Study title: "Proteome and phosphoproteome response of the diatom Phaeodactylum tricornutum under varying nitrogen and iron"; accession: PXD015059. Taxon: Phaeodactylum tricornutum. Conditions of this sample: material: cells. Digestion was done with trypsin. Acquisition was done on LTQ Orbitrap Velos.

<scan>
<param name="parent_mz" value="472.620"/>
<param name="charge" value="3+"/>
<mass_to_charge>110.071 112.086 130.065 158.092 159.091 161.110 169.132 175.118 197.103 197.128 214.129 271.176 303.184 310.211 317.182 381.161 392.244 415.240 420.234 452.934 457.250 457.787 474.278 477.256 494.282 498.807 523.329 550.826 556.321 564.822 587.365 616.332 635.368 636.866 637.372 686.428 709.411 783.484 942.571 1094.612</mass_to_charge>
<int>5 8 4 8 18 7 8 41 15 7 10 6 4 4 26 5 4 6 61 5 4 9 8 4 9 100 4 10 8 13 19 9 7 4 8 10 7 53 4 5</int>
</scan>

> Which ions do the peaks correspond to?
y1 +R at 175.118, y3 +WL at 474.278, y4 +L at 587.365, y5 +V at 686.428, y6 +P at 783.484, y6 2+ at 392.244, y8 2+ +GR at 498.807, b1 +(itraq8)-D at 420.234, b2 +G at 477.256, b3 2+ +R at 317.182, b5 2+ +PV at 415.240, b6 +L at 942.571, b7 2+ +W at 564.822, y1-NH3 at 158.092, y2-NH3 at 271.176, y3-NH3 at 457.250, b3-NH3 at 616.332, b7-NH3 2+ at 556.321, internal-PV-CO at 169.132, internal-PV at 197.128, internal-GR at 214.129, internal-PVL at 310.211, immonium R-NH3 at 112.086, immonium W at 159.091

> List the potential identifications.
(itraq8)-DGRPVLWLR
Posterior probability: 99%

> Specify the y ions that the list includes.
y1, y3, y4, y5, y6 and y8.

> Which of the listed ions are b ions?
b1, b2, b3, b5, b6 and b7.

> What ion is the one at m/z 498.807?
That's y8 2+ at m/z 498.807, in other words the last 8 residues (GRPVLWLR), charge 2+.